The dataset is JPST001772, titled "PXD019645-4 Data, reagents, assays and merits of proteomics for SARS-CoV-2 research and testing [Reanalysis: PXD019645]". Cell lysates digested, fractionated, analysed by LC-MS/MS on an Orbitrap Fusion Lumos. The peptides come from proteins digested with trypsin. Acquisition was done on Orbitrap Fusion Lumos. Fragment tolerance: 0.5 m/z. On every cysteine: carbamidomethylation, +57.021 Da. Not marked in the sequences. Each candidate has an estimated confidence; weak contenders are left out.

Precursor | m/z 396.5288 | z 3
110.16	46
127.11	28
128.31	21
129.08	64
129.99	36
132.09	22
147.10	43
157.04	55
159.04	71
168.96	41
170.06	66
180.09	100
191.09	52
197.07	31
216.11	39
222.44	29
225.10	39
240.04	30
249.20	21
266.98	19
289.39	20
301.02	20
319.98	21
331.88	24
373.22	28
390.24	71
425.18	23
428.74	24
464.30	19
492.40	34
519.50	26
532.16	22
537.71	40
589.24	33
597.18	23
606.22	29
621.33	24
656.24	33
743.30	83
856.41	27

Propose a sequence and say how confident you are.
{"LM(+15.99)ALSHENEK": 0.99}

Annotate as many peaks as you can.
110.16 H immonium, 129.08 y1-H2O, 147.10 y1, 266.98 b5^2, 373.22 y3-NH3, 390.24 y3, 428.74 y7^2, 464.30 y8^2, 532.16 b5, 537.71 y9^2, 656.24 y5, 743.30 y6, 856.41 y7

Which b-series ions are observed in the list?
b5.

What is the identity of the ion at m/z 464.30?
The ion observed at m/z 464.30 is y8^2. It represents the last 8 residues (ALSHENEK), charge 2+.